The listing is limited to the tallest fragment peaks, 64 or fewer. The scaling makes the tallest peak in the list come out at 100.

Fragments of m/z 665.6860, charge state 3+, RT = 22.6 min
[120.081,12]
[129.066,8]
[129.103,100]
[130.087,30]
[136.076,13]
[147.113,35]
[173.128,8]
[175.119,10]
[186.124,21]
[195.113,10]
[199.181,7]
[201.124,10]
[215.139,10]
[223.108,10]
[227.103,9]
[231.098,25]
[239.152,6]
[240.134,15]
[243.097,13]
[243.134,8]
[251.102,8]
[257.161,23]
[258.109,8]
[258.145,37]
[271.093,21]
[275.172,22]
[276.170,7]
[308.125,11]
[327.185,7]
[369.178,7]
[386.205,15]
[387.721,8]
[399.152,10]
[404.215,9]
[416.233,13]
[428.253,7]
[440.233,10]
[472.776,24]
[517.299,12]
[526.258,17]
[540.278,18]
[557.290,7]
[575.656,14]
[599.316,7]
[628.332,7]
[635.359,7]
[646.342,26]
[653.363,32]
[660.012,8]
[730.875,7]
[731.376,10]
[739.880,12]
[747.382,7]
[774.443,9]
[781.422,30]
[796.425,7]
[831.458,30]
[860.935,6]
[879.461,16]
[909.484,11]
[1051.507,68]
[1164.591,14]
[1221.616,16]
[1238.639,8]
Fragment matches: [(129.103, "y(1)-H2O"), (130.087, "y(1)-NH3"), (147.113, "y(1)"), (186.124, "int(GK)"), (215.139, "int(EI-CO)"), (227.103, "int(PE)"), (243.097, "a(2)"), (243.134, "int(EI)"), (257.161, "y(2)-H2O"), (258.109, "int(EQ)"), (258.145, "y(2)-NH3"), (271.093, "b(2)"), (275.172, "y(2)"), (327.185, "b(5)++"), (386.205, "y(3)-H2O"), (387.721, "y(6)++"), (399.152, "int(PEGD)"), (404.215, "y(3)"), (416.233, "y(7)++"), (428.253, "int(LGKE)"), (440.233, "b(7)++"), (472.776, "y(8)++"), (517.299, "y(4)"), (526.258, "b(9)++"), (540.278, "b(4)"), (575.656, "y(15)+++"), (628.332, "y(5)-H2O"), (646.342, "y(5)"), (653.363, "b(5)"), (660.012, "p-NH3+++"), (730.875, "b(13)-H2O++"), (731.376, "b(13)-H2O++ isotope"), (739.880, "b(13)++"), (774.443, "y(6)"), (796.425, "b(14)++"), (831.458, "y(7)"), (860.935, "b(15)++"), (879.461, "b(7)"), (1051.507, "b(9)"), (1164.591, "b(10)"), (1221.616, "b(11)")]
Plausible peptides:
  (+26.02)-EDLRLPEGDLGKEIEQK 85%
Modified residues: an acetaldehyde adduct on the N-terminus | Calculated monoisotopic mass: 1994.0320 Da | Neutral mass: 1994.036 Da | Residues the ladder does not order: E1-D2, L3-R4, P6-E7, G8-D9

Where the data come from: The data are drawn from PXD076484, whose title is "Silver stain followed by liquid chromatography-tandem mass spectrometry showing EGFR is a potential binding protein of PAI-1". The biological source of the sample is Homo sapiens. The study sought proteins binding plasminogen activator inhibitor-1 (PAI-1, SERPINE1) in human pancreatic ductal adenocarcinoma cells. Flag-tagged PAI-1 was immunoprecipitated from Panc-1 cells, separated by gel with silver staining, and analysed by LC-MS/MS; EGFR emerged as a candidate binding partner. Sample details: strain: Panc-1; material: pancreatic ductal adenocarcinoma cells; treatment: pull-down with bait Flag-PAI-1; extract: anti-Flag immunoprecipitate. The enzyme used for digestion was trypsin. Instrument: Q Exactive Plus; fragmentation: HCD.